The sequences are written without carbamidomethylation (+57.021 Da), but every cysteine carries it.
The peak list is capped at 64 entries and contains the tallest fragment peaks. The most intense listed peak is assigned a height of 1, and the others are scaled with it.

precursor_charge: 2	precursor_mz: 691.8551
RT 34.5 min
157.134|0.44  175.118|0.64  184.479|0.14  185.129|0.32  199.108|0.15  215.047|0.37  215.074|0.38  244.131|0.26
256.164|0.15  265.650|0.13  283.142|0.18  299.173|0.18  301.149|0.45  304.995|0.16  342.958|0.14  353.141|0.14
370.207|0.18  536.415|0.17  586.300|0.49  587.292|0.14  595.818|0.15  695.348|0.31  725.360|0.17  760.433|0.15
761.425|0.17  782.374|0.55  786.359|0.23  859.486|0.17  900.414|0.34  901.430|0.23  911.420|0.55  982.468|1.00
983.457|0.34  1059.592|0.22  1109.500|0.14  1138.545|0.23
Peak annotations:
175.118  y1 +R
586.300  y5
786.359  y7 +AE
900.414  y8 +N
185.129  b2 +AL
256.164  b3 +A
370.207  b4 +N
157.134  a2
299.173  LAN internal
Sequence: ALANLNAEPNAER - 0.99
Modified residues: none; Monoisotopic mass: 1381.6950 Da; Matched intensity: 29%; Bonds covered: 7 of 12; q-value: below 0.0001; Protein match: Putative S-adenosyl-L-methionine-dependent methyltransferase Rv3399 (Rv3399, P9WFH1); Position in protein: 182-194; Protein's organism: Mycobacterium tuberculosis; Observed mass: 1381.696 Da
Likely also present: SGVGVAESGASYAAR (2+, m/z 691.34): b4 301.149, y7 695.348, y8 782.374, y9 911.420, y12 1138.545

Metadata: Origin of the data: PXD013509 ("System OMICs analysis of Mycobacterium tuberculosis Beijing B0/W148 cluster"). Species sampled: Mycobacterium tuberculosis. Cells grown statically in Middlebrook 7H9 with OADC, bead-beating lysis, SDS/DTT, 1D SDS-PAGE, in-gel trypsin digestion (fractionated or total load), C18 cleanup; nano-LC C18 with Q Exactive HF, data-dependent top-25 HCD. Sample conditions: material: cells; medium: Middlebrook 7H9 with OADC; extract: whole-cell lysate, in-gel trypsin digest. Enzymatic digestion was performed using trypsin.